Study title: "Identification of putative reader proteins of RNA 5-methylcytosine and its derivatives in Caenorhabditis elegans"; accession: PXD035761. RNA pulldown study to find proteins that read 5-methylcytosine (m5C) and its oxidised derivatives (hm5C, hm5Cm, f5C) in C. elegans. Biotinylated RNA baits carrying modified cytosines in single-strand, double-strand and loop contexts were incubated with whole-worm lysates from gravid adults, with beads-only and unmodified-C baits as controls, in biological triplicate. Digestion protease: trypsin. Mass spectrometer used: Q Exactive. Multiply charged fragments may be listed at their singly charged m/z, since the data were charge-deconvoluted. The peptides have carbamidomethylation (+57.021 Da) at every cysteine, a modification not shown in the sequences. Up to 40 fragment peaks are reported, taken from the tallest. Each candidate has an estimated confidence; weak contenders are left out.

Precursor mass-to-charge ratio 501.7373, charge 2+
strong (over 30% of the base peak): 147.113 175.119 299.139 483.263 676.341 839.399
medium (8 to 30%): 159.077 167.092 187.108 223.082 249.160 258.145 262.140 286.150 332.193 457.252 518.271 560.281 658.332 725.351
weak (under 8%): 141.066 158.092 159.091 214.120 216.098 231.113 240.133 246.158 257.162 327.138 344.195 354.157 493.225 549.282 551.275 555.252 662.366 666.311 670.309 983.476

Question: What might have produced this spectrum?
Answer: YYGTWGQK [confident]

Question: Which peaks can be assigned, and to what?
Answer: 141.066 -> internal-GT-18 | 147.113 -> y(1) | 159.077 -> internal-GT | 159.091 -> imm(W) | 257.162 -> y(2)-18 | 258.145 -> y(2)-17 | 299.139 -> a(2) | 332.193 -> y(3) | 493.225 -> parent-17(2+) | 518.271 -> y(4) | 658.332 -> y(6)-18 | 676.341 -> y(6) | 839.399 -> y(7)

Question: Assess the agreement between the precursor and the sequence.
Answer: The calculated value is m/z 501.7376, and the resulting error is -0.6 ppm.

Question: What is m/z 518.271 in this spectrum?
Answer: m/z 518.271: y(4), the last 4 residues (WGQK), charge 1+.

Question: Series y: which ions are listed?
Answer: y1, y3, y4, y6 and y7.